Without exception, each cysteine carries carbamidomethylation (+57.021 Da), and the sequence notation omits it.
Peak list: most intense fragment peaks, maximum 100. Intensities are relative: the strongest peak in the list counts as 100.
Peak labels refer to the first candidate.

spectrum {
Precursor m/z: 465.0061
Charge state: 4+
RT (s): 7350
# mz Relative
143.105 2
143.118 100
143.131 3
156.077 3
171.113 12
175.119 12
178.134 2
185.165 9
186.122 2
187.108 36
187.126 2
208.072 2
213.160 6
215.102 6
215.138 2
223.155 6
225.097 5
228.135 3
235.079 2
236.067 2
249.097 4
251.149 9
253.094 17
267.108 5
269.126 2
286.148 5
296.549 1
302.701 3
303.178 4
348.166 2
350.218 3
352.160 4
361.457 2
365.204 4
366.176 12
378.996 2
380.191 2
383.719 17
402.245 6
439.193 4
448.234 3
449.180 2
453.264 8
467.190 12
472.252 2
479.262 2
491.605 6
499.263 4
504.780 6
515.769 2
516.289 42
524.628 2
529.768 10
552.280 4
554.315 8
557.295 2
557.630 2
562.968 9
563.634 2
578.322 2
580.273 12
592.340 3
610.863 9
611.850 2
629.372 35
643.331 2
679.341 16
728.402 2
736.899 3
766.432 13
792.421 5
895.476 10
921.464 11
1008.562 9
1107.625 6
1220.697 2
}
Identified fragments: 175.119 y1 | 303.178 y2 | 402.245 y3 | 516.289 y4 | 629.372 y5 | 766.432 y6 | 383.719 y6 2+ | 895.476 y7 | 448.234 y7 2+ | 1008.562 y8 | 504.780 y8 2+ | 1107.625 y9 | 554.315 y9 2+ | 1220.697 y10 | 610.863 y10 2+ | 453.264 y11 3+ | 736.899 y12 2+ | 491.605 y12 3+ | 524.628 y13 3+ | 562.968 y14 3+ | 171.113 b2 | 286.148 y2-NH3 | 499.263 y4-NH3 | 143.118 a2 | 185.165 internal-LV-CO | 187.108 internal-DV-CO | 213.160 internal-LV | 215.102 internal-DV | 223.155 internal-HL-CO | 225.097 internal-DH-CO | 228.135 internal-IN | 249.097 internal-EH-H2O | 251.149 internal-HL | 253.094 internal-DH | 267.108 internal-EH | 350.218 internal-HLV | 352.160 internal-VDH | 366.176 internal-DHL | 380.191 internal-IEH | 467.190 internal-DVDH | 479.262 internal-VIEH
Sequence: GLDVDHLVIEHINVQR (confidence 99%)
Calculated monoisotopic mass: 1855.9904 Da
Precursor error: +2.6 ppm
Share of listed intensity explained: 79%
Cleavages seen: 14 of 15
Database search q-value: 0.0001
Source protein: Large ribosomal subunit protein uL22 (rpl-17, Q9BL19)
Precursor neutral mass: 1855.995 Da
Order not shown by the fragments: G1-L2

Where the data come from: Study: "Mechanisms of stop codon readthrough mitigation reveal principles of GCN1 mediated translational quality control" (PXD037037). Species in the dataset: Caenorhabditis elegans and Homo sapiens. The digesting enzyme was trypsin. Instrument: Q Exactive HF, HCD.